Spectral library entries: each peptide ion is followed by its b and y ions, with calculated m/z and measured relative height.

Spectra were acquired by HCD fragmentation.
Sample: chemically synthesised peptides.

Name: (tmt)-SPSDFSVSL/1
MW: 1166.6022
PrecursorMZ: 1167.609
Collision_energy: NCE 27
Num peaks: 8
317.202 350 b1
501.287 70 b3
616.314 999 b4
763.382 330 b5
850.414 460 b6
851.415 330 y8
949.483 749 b7
1036.515 360 b8

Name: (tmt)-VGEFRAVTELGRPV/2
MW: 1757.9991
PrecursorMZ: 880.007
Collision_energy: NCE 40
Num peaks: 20
215.139 999 y2
329.239 333 b1
371.240 105 y3
386.260 123 b2
428.262 105 y4
515.303 438 b3
541.346 368 y5
549.325 70 y10^2+
609.838 193 b9^2+
622.859 245 y11^2+
662.371 88 b4
666.380 123 b10^2+
694.890 175 b11^2+
771.436 158 y7
772.941 386 b12^2+
818.472 70 b5
821.467 123 b13^2+
941.541 175 y9
1218.668 210 b9
1388.774 158 b11

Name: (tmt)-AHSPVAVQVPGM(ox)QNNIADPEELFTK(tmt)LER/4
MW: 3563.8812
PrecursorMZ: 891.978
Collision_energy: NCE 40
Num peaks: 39
175.119 150 y1
219.637 20 b2^2+
263.153 100 b3^2+
301.207 110 b1
304.162 30 y2
311.679 130 b4^2+
361.213 689 b5^2+
396.732 999 b6^2+
417.246 30 y3
438.266 270 b2
446.266 190 b7^2+
510.295 80 b8^2+
511.813 20 y6^2+
525.298 609 b3
559.830 20 b9^2+
568.355 50 y7^2+
622.351 20 b4
632.877 60 y8^2+
697.398 10 y9^2+
721.419 190 b5
745.924 709 y10^2+
774.503 30 y4
792.457 350 b6
803.438 50 y11^2+
838.956 80 y12^2+
875.551 50 y5
891.525 210 b7
895.498 30 y13^2+
952.520 20 y14^2+
1009.541 20 y15^2+
1019.584 170 b8
1022.620 60 y6
1118.652 50 b9
1135.704 60 y7
1264.746 40 y8
1393.789 20 y9
1490.842 270 y10
1605.869 30 y11
1676.906 30 y12

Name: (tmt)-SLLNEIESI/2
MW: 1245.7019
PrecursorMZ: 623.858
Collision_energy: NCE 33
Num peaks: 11
132.102 160 y1
219.134 360 y2
317.202 20 b1
348.177 30 y3
430.286 100 b2
543.370 200 b3
657.413 250 b4
786.456 999 b5
899.540 280 b6
1028.583 240 b7
1115.615 20 b8

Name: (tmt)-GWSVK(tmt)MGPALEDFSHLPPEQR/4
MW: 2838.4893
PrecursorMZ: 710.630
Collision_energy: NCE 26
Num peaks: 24
175.119 30 y1
303.178 130 y2
313.666 90 y5^2+
438.738 50 y7^2+
482.254 30 y8^2+
508.818 30 b5^2+
529.273 40 y4
555.788 80 y9^2+
574.339 20 b6^2+
602.849 50 b7^2+
613.302 30 y10^2+
626.326 999 y5
686.894 60 b9^2+
701.036 659 b15^3+
738.731 589 b16^3+
739.410 769 y6
743.436 40 b10^2+
807.958 40 b11^2+
846.447 60 b19^3+
865.471 120 b12^2+
876.469 50 y7
939.005 60 b13^2+
982.521 180 b14^2+
1107.593 40 b16^2+

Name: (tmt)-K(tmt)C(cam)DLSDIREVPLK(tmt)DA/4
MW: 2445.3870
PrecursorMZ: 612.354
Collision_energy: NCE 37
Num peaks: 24
294.218 50 b1^2+
374.233 20 b2^2+
386.742 30 y5^2+
431.746 300 b3^2+
482.943 30 b8^3+
488.289 30 b4^2+
525.957 40 b9^3+
531.805 60 b5^2+
558.980 10 b10^3+
562.340 50 y3
578.848 30 y8^2+
587.428 20 b1
589.318 999 b6^2+
635.390 809 y9^2+
645.860 30 b7^2+
675.424 30 y4
736.420 10 y11^2+
772.477 170 y5
792.962 70 y12^2+
837.966 20 b10^2+
862.486 20 b3
871.545 30 y6
930.490 10 y14^2+
1000.588 30 y7

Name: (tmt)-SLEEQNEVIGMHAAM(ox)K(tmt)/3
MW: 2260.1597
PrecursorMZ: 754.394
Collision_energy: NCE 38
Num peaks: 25
317.202 297 b1
376.276 526 y1
401.726 175 y5^2+
430.286 486 b2
467.246 13 y6^2+
495.757 40 y7^2+
523.311 108 y2
552.299 13 y8^2+
559.329 918 b3
594.348 257 y3
665.385 243 y4
688.371 742 b4
798.898 54 b12^2+
802.444 81 y5
816.430 783 b5
834.417 54 b13^2+
869.935 13 b14^2+
930.473 446 b6
990.506 54 y7
1059.516 999 b7
1103.590 27 y8
1158.584 432 b8
1271.668 122 b9
1328.690 189 b10
1459.730 67 b11

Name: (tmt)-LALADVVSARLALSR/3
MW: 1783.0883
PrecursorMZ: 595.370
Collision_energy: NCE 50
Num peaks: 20
175.119 509 y1
262.151 80 y2
343.254 480 b1
375.235 60 y3
393.751 20 y7^2+
414.291 679 b2
446.272 140 y4
486.801 20 y9^2+
527.375 470 b3
536.335 90 y10^2+
559.356 160 y5
598.413 220 b4
613.377 40 b10^2+
629.367 10 y12^2+
713.440 999 b5
715.457 40 y6
721.428 10 y14^2+
812.508 100 b6
911.576 20 b7
1071.663 10 y10